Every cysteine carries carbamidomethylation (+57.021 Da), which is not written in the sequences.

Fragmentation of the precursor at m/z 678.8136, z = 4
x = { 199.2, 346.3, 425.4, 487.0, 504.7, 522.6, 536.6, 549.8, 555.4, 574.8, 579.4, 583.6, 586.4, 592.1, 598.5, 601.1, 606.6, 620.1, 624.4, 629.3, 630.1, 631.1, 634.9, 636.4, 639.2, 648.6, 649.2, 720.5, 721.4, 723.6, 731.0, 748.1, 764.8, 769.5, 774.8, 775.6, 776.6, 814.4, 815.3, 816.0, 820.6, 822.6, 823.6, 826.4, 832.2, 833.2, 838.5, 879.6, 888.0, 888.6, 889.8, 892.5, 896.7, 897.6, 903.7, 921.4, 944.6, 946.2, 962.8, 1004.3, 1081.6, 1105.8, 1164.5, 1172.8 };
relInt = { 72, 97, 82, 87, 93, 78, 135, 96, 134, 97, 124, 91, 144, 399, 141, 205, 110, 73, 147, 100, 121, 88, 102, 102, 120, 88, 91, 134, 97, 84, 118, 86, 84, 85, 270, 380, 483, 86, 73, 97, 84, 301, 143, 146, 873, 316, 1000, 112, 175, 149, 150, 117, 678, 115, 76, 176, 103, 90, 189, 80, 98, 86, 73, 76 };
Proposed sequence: SLGECCDVEDSTTCFN[-17.0265]AKGPLLKK
Confidence: 0.35
Also possible: another sequence or form (prob. 0.65)
Neutral mass: 2711.225 Da
Fragment ions: {"y5": 598.5, "y11++": 630.1, "y13++": 731.0, "y14++": 774.8, "y15++": 832.2, "y15+++": 555.4, "y16++": 896.7, "y17++": 946.2, "y22+++": 838.5, "b8": 921.4, "y10-NH3": 1081.6}

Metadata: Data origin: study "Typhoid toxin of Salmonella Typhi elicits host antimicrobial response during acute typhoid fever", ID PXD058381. Origin (species): Homo sapiens. Plasma immunodepleted of 14 abundant proteins (MARS-14), acetone precipitated, S-Trap trypsin digestion; nanoLC (125 min gradient, C18) on Orbitrap Elite, label-free quantification with MaxQuant. Sample details: material: blood plasma, immunodepleted of 14 abundant proteins. Proteins were cut into peptides with trypsin. Fragmentation by CID; spectra measured on LTQ Orbitrap Elite. Fragment m/z values are accurate only to about 0.5.